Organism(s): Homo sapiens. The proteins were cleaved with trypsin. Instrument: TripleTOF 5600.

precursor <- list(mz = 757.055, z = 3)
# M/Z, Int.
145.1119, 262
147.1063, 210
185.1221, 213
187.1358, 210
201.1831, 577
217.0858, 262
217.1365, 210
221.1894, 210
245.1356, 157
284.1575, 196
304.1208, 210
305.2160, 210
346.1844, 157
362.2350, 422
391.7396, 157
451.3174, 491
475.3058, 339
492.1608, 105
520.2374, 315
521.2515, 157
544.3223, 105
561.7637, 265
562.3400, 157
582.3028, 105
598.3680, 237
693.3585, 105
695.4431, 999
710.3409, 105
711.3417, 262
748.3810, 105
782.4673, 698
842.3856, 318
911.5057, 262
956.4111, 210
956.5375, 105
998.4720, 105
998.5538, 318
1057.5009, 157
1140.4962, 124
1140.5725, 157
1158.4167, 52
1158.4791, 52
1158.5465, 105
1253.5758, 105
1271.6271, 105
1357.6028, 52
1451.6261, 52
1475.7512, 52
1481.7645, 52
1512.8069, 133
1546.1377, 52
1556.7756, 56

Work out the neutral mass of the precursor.
Using (m/z − 1.00728) × 3, the mass is 2268.143 Da.

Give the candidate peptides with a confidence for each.
#1 [iTRAQ8plex]-GISC[Methylthio]MNTTLSESPFK[iTRAQ8plex] (confidence 0.99)

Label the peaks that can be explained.
ion	m/z
y3+	695.4431
y4+	782.4673
y1+	451.3174
b1+	362.2350
y6+	998.5538
b5+	842.3856
b4+	711.3417
y5+	911.5057
y4++	391.7396
b3+	562.3400
b8-H2O+	1140.4962
b8+	1158.5465
b9-H2O+	1253.5758
b9+	1271.6271

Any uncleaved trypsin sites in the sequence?
Zero missed sites.

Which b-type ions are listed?
b1, b3, b4, b5, b8 and b9.

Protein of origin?
Inorganic pyrophosphatase (PPA1, Q15181), residues 239 to 253.